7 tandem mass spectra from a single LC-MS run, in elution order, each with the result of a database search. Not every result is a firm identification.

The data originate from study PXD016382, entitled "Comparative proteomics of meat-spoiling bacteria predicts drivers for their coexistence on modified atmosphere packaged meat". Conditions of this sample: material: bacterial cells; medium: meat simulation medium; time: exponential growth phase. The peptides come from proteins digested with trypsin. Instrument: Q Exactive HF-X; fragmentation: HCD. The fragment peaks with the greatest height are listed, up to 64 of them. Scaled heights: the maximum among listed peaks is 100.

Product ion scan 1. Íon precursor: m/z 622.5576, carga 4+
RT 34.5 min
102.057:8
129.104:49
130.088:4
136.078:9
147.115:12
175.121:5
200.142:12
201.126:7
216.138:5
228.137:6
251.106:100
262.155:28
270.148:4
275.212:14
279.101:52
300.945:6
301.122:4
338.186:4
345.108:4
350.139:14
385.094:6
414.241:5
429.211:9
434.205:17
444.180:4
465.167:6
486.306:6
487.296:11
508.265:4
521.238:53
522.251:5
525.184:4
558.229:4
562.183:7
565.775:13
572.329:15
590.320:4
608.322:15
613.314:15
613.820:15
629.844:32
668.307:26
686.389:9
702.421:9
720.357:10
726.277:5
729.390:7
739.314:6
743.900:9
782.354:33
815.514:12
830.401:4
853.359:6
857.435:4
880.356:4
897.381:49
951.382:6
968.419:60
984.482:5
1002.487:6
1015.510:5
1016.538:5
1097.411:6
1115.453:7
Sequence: EM[Oxidation]EHLTNEDIDGDGVISKPDKK as its M+1 isotope, highly likely
Assigned peaks: 102.057 a(1) | 129.104 y(1)-18 | 130.088 y(1)-17 | 147.115 y(1) | 275.212 y(2) | 486.306 y(9)(2+) | 487.296 y(4) | 525.184 b(4)-18 | 558.229 b(9)(2+) | 572.329 y(11)(2+) | 629.844 y(12)(2+) | 686.389 y(13)(2+) | 702.421 y(6) | 739.314 b(6)-18 | 743.900 y(14)(2+) | 815.514 y(7) | 853.359 b(7)-18 | 1115.453 b(9)

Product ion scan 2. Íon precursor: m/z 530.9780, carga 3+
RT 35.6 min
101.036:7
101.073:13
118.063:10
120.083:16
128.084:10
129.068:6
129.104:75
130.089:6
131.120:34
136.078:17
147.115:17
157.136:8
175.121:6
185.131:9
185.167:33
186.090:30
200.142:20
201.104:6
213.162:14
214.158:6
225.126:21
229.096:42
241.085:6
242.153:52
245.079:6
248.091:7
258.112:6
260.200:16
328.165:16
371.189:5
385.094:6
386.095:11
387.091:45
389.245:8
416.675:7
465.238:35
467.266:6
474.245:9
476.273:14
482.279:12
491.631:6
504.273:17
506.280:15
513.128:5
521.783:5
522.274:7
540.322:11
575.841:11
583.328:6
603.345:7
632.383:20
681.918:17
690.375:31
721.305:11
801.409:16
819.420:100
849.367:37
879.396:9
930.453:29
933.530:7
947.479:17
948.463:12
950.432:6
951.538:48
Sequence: [Carbamyl]-GQVLAKPGTITPHTK, more likely than not
Assigned peaks: 101.036 b(1) | 101.073 imm(Q) | 129.104 y(1)-18 | 130.089 y(1)-17 | 147.115 y(1) | 201.104 a(2) | 229.096 b(2) | 328.165 b(3) | 467.266 y(9)-18(2+) | 476.273 y(9)(2+) | 482.279 y(4) | 540.322 y(10)(2+) | 575.841 y(11)(2+) | 583.328 y(5) | 632.383 y(12)(2+) | 681.918 y(13)(2+) | 933.530 y(9)-18 | 951.538 y(9)

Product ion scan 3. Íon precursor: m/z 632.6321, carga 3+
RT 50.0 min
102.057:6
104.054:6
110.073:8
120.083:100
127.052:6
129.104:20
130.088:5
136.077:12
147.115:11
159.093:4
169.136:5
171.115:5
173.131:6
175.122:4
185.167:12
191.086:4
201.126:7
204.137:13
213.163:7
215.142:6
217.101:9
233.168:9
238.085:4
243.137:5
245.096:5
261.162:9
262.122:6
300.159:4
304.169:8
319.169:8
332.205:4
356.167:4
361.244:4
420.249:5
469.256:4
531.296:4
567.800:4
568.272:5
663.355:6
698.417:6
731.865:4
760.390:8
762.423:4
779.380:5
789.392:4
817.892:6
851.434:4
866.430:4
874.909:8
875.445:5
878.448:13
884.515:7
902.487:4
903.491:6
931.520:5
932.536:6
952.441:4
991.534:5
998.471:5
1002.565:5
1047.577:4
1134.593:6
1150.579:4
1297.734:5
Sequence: FNGDVEVHDGFFNVN[Deamidated]GK, highly likely
Assigned peaks: 102.057 imm(E) | 110.073 imm(H) | 120.083 imm(F) | 129.104 y(1)-18 | 130.088 y(1)-17 | 147.115 y(1) | 204.137 y(2) | 245.096 b(2)-17 | 262.122 b(2) | 319.169 y(3) | 568.272 y(10)(2+) | 731.865 y(13)(2+) | 817.892 y(15)(2+) | 874.909 y(16)(2+) | 998.471 y(9)

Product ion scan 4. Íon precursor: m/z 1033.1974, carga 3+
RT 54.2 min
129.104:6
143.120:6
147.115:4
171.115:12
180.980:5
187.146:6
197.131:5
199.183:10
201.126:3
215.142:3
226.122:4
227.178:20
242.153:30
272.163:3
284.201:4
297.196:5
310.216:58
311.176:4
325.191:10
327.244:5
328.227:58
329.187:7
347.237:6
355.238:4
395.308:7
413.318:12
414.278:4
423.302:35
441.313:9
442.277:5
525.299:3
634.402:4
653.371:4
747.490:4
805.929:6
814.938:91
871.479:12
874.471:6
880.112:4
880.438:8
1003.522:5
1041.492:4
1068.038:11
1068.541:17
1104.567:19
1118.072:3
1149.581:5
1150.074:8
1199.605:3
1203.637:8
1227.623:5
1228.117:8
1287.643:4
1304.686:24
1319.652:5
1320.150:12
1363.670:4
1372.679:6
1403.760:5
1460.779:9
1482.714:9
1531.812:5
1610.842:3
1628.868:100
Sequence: GLALSW[Oxidation]GVYPQVAEKPVSTDDM[Oxidation]FNLATR, about even
Assigned peaks: 143.120 a(2) | 171.115 b(2) | 242.153 b(3) | 327.244 a(4) | 355.238 b(4) | 1068.038 y(19)(2+) | 1068.541 y(19)(2+) 13C | 1149.581 y(20)(2+) | 1150.074 y(20)(2+) 13C | 1227.623 y(22)(2+) | 1228.117 y(22)(2+) 13C | 1319.652 b(24)(2+) | 1320.150 y(23)-17(2+) | 1363.670 y(24)-17(2+) | 1482.714 y(13)

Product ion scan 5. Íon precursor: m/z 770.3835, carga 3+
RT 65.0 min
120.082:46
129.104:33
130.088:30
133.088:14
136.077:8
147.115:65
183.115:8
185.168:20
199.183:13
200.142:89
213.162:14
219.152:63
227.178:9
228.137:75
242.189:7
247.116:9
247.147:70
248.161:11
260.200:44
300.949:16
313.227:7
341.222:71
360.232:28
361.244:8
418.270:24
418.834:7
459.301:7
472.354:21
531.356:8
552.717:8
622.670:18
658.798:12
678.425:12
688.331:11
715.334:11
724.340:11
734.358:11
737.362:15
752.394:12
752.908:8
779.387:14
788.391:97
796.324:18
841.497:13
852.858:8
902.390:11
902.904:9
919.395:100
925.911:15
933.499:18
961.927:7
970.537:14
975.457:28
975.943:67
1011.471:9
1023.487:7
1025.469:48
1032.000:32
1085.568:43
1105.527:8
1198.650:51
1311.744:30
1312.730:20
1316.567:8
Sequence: none found

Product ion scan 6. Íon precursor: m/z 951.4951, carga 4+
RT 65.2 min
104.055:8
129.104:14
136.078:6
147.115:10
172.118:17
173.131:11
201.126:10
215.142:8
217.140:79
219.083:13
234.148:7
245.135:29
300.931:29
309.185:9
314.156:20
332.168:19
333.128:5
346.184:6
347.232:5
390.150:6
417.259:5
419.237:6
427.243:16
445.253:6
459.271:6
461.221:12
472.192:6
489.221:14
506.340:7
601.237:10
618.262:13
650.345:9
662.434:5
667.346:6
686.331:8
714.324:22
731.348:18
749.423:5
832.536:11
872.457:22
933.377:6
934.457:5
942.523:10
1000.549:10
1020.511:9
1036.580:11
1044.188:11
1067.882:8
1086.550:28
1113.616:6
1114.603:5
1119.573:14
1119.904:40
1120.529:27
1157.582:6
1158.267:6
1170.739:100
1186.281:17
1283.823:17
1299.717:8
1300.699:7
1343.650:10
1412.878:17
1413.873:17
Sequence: MISIVGAAEEGLAEKYDVYFDSIWLKPNGEQLSK as its M+2 isotope, highly likely
Assigned peaks: 104.055 imm(M) | 129.104 y(1)-18 | 136.078 imm(Y) | 147.115 y(1) | 217.140 a(2) | 234.148 y(2) | 245.135 b(2) | 314.156 b(3)-18 | 332.168 b(3) | 347.232 y(3) | 417.259 a(4) | 427.243 b(4)-18 | 445.253 b(4) | 872.457 b(9) | 1000.549 y(9) | 1020.511 b(19)(2+) | 1086.550 y(29)(3+) | 1119.573 y(30)(3+) | 1119.904 y(30)(3+) 13C | 1186.281 y(32)(3+) | 1299.717 y(11)

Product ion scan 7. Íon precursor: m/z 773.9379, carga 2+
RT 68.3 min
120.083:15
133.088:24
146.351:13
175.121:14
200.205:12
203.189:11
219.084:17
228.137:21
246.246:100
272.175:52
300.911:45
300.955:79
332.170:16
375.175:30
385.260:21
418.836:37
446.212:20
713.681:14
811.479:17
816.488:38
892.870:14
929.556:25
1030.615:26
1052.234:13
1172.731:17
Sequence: [Carbamyl]-AIM[Oxidation]AATLGNLFIPR, highly likely
Assigned peaks: 120.083 imm(F) | 175.121 y(1) | 228.137 b(2) | 272.175 y(2) | 332.170 int. IM[Oxidation]A | 375.175 b(3) | 385.260 y(3) | 446.212 b(4) | 816.488 y(7) | 1030.615 y(9)